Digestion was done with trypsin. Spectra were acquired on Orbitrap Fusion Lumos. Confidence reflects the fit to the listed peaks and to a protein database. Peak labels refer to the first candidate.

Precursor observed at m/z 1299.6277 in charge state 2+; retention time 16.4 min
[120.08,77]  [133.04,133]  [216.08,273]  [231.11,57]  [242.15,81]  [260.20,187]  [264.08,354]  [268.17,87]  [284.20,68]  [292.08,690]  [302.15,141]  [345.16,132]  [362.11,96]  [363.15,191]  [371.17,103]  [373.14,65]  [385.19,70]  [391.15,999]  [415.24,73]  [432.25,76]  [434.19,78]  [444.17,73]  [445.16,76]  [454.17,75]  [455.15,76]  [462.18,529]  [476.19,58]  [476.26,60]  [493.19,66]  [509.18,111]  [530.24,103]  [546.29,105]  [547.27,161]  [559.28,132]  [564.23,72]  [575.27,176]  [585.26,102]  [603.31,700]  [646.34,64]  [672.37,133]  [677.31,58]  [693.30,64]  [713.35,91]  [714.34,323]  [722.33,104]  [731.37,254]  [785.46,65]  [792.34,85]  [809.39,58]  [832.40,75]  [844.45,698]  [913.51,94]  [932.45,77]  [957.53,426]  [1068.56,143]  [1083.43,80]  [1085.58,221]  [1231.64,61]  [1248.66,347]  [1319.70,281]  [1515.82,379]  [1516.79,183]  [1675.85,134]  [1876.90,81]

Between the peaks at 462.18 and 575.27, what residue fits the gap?
They sit 113.09 apart, and that matches leucine or isoleucine (L/I) (residue mass 113.08).

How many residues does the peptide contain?
The peptide is 23 residues long.

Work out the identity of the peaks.
120.08 -> immonium F | 133.04 -> a1 | 231.11 -> int MV | 242.15 -> int QI | 260.20 -> y2 | 264.08 -> a2 | 268.17 -> int PVA | 284.20 -> int VAL | 292.08 -> b2 | 302.15 -> int MVA | 362.11 -> int SNC[Carbamidomethyl] | 363.15 -> a3 | 373.14 -> b3-H2O | 391.15 -> b3 | 415.24 -> int MVAL | 432.25 -> y4 | 434.19 -> a4 | 444.17 -> b4-H2O | 462.18 -> b4 | 509.18 -> int FSNC[Carbamidomethyl] | 546.29 -> y5 | 547.27 -> a5 | 559.28 -> int PVAYQ | 575.27 -> b5 | 603.31 -> y6 | 672.37 -> int PVAYQI | 713.35 -> y7-H2O | 714.34 -> y7-NH3 | 722.33 -> b6 | 731.37 -> y7 | 844.45 -> y8 | 957.53 -> y9 | 1068.56 -> y10-NH3 | 1083.43 -> b9 | 1231.64 -> y11-NH3 | 1248.66 -> y11 | 1319.70 -> y12 | 1515.82 -> y14 | 1675.85 -> y15 | 1876.90 -> y17

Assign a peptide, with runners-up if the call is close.
C[Carbamidomethyl]MVALFSNC[Carbamidomethyl]PVAYQILQGNGDLK [near certain, 99%]